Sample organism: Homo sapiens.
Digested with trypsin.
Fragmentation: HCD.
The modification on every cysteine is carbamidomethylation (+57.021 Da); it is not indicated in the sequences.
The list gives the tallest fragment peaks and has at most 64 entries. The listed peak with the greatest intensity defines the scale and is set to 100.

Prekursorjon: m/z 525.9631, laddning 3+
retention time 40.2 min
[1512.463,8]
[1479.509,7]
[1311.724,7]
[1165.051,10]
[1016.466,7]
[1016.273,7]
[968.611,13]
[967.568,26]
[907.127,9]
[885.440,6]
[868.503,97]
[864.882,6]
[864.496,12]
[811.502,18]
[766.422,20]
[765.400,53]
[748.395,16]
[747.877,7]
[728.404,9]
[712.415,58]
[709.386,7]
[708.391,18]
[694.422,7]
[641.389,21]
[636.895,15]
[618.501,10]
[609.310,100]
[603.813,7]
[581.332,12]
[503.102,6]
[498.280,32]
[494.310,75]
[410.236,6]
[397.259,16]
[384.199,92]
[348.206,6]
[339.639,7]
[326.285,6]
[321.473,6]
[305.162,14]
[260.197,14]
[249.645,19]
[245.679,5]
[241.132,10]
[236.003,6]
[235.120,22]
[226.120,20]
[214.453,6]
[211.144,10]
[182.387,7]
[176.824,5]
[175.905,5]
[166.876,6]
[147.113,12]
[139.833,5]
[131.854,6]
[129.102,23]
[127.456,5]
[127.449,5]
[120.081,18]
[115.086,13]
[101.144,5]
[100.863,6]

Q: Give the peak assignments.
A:
147.113 → y1
260.197 → y2
397.259 → y3
494.310 → y4
641.389 → y5
712.415 → y6
868.503 → y8
967.568 → y9
384.199 → b3
241.132 → b4 2+
609.310 → b5
305.162 → b5 2+
708.391 → b6
765.400 → b7
129.102 → y1-H2O
226.120 → PQ internal
235.120 → PH internal
348.206 → PHI internal
120.081 → imm. F

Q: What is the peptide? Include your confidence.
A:
#1 [Acetyl]-RANPQVGVAFPHIK 0.99

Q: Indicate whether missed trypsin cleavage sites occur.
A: 1 missed, following R1.

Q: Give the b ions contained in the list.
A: b3, b4, b5, b6 and b7.

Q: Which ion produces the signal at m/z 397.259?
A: m/z 397.259 = y3; the last 3 residues (HIK), charge 1+.